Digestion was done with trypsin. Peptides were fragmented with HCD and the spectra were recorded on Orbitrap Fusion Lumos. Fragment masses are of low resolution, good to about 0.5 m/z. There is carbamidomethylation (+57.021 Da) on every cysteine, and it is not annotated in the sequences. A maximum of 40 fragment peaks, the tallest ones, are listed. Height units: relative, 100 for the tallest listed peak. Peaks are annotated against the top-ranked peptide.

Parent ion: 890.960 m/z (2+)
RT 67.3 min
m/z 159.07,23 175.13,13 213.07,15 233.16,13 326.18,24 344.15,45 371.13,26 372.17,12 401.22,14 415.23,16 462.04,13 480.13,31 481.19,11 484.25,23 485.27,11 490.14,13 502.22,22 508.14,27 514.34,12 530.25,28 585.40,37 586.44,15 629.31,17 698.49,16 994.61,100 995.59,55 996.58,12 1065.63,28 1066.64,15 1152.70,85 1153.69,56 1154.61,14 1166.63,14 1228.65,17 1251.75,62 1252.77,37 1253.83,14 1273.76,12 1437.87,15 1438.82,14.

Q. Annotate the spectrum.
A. {"159.07": "imm. W", "175.13": "y1", "213.07": "b2", "326.18": "b3-H2O", "344.15": "b3", "401.22": "y3", "502.22": "a4", "530.25": "b4", "629.31": "b5", "994.61": "y9", "995.59": "y9 M+1", "1065.63": "y10", "1066.64": "y10 M+1", "1152.70": "y11", "1153.69": "y11 M+1", "1251.75": "y12", "1252.77": "y12 M+1", "1437.87": "y13", "1438.82": "y13 M+1"}

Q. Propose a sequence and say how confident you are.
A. DPMWVSAPGLLVNPER (prob. 0.99)